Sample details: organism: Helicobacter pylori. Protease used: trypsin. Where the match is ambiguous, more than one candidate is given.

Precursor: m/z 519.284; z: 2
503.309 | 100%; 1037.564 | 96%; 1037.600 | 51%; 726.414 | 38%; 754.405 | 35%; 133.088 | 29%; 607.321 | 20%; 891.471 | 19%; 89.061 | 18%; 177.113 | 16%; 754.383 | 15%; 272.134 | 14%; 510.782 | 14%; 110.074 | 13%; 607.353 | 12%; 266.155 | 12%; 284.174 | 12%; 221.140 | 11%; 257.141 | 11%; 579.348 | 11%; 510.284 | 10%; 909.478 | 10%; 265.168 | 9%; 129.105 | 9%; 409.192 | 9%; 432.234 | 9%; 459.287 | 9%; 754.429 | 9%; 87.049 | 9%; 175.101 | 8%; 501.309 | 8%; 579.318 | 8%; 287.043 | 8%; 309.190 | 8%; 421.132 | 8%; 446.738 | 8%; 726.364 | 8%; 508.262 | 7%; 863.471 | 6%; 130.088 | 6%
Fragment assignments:
ion	m/z
y2 +HK	284.17
b2 +RD	272.13
b3 +H	409.19
b4 +V	508.26
b5 +V	607.32
b6 +F	754.41
b7 +H	891.47
y1-NH3	130.09
y4-NH3++	257.14
y7-H2O++	432.23
precursor-H2O++	510.28
precursor-NH3++	510.78
precursor	1037.56
imm(H)	110.07
Leading candidate: RDHVVFHK (0.98)
Mods: none; Calculated monoisotopic mass: 1036.5566 Da; Bond coverage: 6 of 7; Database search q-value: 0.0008; Measured neutral mass: 1036.553 Da